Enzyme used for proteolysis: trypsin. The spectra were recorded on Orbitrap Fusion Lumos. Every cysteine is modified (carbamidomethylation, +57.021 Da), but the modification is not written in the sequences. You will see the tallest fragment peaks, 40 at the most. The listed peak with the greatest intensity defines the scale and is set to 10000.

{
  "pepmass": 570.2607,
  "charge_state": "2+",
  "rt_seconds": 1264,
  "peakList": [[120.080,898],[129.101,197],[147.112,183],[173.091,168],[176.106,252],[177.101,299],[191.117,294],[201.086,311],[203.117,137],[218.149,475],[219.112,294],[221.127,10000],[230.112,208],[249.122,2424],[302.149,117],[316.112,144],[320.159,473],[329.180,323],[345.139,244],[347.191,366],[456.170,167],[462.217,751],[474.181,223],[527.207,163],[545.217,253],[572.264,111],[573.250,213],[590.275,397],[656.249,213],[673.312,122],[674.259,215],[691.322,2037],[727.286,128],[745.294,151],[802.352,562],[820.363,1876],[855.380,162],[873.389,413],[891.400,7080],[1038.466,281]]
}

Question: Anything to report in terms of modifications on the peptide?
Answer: No.

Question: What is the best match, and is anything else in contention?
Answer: TFAETQDEAK
Probability: 99%

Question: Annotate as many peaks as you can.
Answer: y1 at 147.112, y2 at 218.149, y3 at 347.191, y4 at 462.217, y5 at 590.275, y6 at 691.322, y7 at 820.363, y8 at 891.400, y9 at 1038.466, b2 at 249.122, b3 at 320.159, y1-H2O at 129.101, y3-H2O at 329.180, y5-H2O at 572.264, y5-NH3 at 573.250, y6-H2O at 673.312, y7-H2O at 802.352, y8-H2O at 873.389, b3-H2O at 302.149, a2 at 221.127, int(AE-CO) at 173.091, int(FA-CO) at 191.117, int(AE) at 201.086, int(FA) at 219.112, int(TQ) at 230.112, int(DEA) at 316.112, int(TQD) at 345.139, int(ETQD) at 474.181, Imm-F at 120.080

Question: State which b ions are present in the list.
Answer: b2 and b3.

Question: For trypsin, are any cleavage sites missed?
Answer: Count: 0.

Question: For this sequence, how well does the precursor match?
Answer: With a calculated m/z of 570.2644, the error comes to -6.5 ppm.